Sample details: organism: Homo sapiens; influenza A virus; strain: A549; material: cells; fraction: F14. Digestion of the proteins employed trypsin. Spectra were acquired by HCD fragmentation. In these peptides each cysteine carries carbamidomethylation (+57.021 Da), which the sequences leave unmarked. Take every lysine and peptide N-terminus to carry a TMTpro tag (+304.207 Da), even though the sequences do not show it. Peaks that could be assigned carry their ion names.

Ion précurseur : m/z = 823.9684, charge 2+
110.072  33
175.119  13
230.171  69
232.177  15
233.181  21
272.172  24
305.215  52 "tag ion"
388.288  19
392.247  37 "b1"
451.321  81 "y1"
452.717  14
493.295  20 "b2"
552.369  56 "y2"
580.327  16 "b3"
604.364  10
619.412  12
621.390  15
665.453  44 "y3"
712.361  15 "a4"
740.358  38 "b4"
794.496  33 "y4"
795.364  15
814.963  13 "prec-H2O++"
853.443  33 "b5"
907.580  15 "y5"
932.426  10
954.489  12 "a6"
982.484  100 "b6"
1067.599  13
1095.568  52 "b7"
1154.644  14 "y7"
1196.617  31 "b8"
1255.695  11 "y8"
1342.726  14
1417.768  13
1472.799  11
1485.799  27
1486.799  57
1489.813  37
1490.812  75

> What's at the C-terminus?
It is lysine (K).

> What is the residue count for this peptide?
A total of 9 residues.

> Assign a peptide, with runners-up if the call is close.
STSCLELTK
Certainty: very strong, 99%

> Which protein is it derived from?
Metal transporter CNNM4 (CNNM4, Q6P4Q7, Homo sapiens), residues 105 to 113.

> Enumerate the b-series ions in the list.
b1, b2, b3, b4, b5, b6, b7 and b8.

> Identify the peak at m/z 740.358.
mz=740.358; ion=b4; description=the first 4 residues (STSC), charge 1+